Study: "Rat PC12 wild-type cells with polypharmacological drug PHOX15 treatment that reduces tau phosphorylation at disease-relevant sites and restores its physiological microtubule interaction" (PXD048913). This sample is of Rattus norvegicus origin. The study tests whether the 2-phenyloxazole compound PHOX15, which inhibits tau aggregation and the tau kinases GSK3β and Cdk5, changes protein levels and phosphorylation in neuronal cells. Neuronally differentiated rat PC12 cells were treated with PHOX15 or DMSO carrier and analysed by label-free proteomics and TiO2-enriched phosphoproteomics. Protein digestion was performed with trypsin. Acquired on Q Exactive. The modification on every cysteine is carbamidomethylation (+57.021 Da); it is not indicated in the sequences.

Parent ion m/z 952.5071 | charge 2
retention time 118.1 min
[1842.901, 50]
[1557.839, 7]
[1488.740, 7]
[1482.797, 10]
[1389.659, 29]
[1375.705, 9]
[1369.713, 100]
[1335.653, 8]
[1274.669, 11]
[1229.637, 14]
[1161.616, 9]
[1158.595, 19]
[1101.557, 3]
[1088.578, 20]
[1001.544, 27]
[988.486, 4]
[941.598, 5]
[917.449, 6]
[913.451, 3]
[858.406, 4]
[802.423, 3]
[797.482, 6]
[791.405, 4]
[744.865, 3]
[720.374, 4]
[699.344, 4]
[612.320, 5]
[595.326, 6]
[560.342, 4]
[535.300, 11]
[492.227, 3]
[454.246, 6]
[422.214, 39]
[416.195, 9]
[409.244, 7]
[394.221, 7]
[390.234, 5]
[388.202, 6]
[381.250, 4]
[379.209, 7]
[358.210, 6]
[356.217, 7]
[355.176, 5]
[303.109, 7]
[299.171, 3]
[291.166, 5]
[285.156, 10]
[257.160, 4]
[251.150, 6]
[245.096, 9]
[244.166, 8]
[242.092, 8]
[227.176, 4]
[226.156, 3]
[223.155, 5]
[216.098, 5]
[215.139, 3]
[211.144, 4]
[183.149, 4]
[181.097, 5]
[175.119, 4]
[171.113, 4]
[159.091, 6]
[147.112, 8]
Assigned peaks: 175.119: y1, 257.160: a2, 285.156: b2, 356.217: internal ELI, 394.221: a3, 422.214: b3, 535.300: b4, 797.482: y7, 1369.713: y12, 1482.797: y13
Peptide matches:
1. (carb)-QLHIPTMENGPELILR, 40%
2. anything else, 60%
Neutral mass: 1903.000 Da